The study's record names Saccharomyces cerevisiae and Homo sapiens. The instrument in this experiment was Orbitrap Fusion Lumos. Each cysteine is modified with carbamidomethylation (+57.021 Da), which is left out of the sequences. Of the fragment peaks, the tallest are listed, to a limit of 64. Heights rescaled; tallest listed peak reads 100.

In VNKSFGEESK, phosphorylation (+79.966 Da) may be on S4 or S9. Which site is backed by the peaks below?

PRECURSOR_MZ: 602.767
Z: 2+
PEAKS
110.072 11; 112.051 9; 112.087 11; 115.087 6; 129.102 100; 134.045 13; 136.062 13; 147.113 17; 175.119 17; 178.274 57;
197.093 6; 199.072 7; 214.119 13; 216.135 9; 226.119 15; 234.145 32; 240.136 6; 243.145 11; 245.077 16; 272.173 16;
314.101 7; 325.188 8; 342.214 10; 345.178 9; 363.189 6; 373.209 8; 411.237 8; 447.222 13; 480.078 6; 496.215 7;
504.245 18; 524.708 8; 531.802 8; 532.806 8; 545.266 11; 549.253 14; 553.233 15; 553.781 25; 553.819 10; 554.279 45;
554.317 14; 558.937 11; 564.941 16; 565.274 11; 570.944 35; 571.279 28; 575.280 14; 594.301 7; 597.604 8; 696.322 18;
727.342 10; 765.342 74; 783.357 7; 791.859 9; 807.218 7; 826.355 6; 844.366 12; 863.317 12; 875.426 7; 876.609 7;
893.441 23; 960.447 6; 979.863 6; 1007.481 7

site: S4 | peptide: VNKS(ph)FGEESK. The ion evidence from y2+ at 234.145, y5+ at 549.253 and y6+ at 696.322 matches a modified S4 and not a modification on S9.

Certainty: 0.99
Assigned peaks:
- 147.11: y1+ +K
- 234.15: y2+ +S
- 363.19: y3+ +E
- 549.25: y5+ +GE
- 696.32: y6+ +F
- 863.32: y7+ +S(ph)
- 496.22: y8++ +K
- 553.23: y9++ +N
- 214.12: b2+ +VN
- 342.21: b3+ +K
- 129.10: y1-H2O+
- 216.14: y2-H2O+
- 345.18: y3-H2O+
- 765.34: y7-H3PO4+
- 893.44: y8-H3PO4+
- 447.22: y8-H3PO4++
- 1007.48: y9-H3PO4+
- 504.25: y9-H3PO4++
- 197.09: b2-NH3+
- 325.19: b3-NH3+
- 411.24: b4-H3PO4+
- 960.45: b9-H3PO4+
- 553.78: parent-H3PO4++